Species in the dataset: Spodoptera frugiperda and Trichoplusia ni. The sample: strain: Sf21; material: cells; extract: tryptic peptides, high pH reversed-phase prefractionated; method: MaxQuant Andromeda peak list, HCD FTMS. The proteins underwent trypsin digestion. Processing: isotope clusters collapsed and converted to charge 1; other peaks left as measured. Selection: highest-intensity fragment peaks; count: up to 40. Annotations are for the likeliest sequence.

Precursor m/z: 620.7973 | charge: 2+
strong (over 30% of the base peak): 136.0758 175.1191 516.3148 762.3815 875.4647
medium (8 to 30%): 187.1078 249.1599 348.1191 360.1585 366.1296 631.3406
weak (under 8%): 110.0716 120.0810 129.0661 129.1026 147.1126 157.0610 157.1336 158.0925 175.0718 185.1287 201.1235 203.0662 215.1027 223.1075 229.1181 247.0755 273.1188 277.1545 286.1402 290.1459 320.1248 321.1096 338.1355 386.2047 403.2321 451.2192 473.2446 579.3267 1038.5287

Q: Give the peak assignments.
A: y1 +R = 175.1191, y2 +D = 290.1459, y3 +I = 403.2321, y4 +L = 516.3148, y5 +D = 631.3406, y6 +M = 762.3815, y7 +L = 875.4647, y8 +Y = 1038.5287, b2 +N[+0.9840]S = 203.0662, b3 +Y = 366.1296, y1-NH3 = 158.0925, y2-NH3 = 273.1188, y3-NH3 = 386.2047, b3-H2O = 348.1191, a2 = 175.0718, a3 = 338.1355, internal DL-CO = 201.1235, internal DL = 229.1181, internal MD = 247.0755, internal YL-CO = 249.1599, internal YL = 277.1545, internal LMD = 360.1585, internal LMDL = 473.2446, Imm-Y = 136.0758

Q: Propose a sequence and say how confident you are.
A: N[+0.9840]SYLMDLIDR
Reliability: confident, 98%

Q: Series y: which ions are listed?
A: y1, y2, y3, y4, y5, y6, y7 and y8.

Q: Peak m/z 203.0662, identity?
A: m/z 203.0662 is assigned as b2, that is, the first 2 residues (NS), charge 1+.

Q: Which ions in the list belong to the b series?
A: b2 and b3.

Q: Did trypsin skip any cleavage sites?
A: There are none.